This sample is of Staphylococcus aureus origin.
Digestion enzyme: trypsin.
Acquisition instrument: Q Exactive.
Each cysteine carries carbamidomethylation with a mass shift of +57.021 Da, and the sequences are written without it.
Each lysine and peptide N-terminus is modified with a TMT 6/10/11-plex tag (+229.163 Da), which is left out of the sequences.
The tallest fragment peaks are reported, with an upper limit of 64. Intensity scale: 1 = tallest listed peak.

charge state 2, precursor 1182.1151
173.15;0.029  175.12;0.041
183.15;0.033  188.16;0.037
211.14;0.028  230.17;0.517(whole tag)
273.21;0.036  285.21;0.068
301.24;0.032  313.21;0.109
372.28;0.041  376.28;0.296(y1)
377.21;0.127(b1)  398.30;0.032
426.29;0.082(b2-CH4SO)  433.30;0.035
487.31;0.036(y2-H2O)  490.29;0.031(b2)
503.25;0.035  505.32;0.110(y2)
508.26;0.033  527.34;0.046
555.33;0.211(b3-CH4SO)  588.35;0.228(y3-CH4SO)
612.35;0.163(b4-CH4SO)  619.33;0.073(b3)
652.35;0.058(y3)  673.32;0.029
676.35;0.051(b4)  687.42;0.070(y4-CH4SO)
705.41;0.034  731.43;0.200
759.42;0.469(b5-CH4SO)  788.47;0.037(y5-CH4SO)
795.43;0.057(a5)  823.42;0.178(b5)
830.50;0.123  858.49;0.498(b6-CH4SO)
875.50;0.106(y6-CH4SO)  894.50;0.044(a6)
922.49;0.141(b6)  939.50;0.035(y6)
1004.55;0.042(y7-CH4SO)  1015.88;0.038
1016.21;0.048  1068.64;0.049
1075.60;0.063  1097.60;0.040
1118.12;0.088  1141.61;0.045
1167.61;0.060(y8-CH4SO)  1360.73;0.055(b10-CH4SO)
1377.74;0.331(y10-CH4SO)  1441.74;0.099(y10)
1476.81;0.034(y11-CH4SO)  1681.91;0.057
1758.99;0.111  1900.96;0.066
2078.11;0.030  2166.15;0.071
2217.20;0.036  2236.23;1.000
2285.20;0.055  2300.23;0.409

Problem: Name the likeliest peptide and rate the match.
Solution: M[Oxidation]LEGFVPIYESTVM[Oxidation]EK [99%]

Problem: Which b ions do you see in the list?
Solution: b1, b2, b3, b4, b5 and b6.

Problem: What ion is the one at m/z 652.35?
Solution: Ion y3 is the peak at m/z 652.35: the last 3 residues (MEK), charge 1+.

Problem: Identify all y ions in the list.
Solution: y1, y2, y3, y6 and y10.